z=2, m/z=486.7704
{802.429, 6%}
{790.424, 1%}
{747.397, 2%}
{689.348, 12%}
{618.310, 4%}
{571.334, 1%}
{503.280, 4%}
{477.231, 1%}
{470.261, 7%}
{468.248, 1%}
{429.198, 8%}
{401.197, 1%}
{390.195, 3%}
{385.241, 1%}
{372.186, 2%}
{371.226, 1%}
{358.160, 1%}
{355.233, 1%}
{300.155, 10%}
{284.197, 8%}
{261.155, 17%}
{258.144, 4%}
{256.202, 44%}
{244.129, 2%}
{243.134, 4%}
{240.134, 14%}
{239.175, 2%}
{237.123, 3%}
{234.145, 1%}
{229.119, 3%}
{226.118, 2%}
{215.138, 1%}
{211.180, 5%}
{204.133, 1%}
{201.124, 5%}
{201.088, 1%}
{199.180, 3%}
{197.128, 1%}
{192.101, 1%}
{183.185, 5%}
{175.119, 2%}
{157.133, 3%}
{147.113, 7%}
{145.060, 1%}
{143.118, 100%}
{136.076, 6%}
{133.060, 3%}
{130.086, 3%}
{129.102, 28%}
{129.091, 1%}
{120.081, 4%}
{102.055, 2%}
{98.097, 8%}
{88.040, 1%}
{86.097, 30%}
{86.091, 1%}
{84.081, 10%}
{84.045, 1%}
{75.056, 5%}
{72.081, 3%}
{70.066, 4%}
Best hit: (+57.02)-ILADLEKN (90%)
Formula: C42H73N11O15
Theoretical neutral mass: 971.5288 Da
Error: -2.6 ppm
Precursor neutral mass: 971.526 Da
Order not fixed by the main ion series: none
Matched peaks: 84.045 = E-H2O immonium, 84.081 = K-NH3 immonium, 86.097 = L/I immonium, 88.040 = D immonium, 102.055 = E immonium, 133.060 = y1, 143.118 = a1, 201.124 = int DL-CO, 215.138 = int LE-CO, 229.119 = int DL, 240.134 = int EK-H2O, 243.134 = int LE, 244.129 = y2-NH3, 256.202 = a2, 258.144 = int EK, 261.155 = y2, 284.197 = b2, 300.155 = int LAD, 355.233 = b3, 358.160 = int DLE, 371.226 = int LEK, 372.186 = y3-H2O, 390.195 = y3, 429.198 = int ADLE, 470.261 = b4, 503.280 = y4, 618.310 = y5, 689.348 = y6, 802.429 = y7

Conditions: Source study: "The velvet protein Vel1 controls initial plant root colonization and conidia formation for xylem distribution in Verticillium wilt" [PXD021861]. The sample under study is from Verticillium dahliae JR2. The sample: strain: JR2; material: mycelium; medium: potato dextrose medium; time: 72 h growth; extract: GFP-Trap affinity pull-down. Protease used: trypsin. Data were collected on Q Exactive HF. Note that fragments of known charge are reported as if singly charged.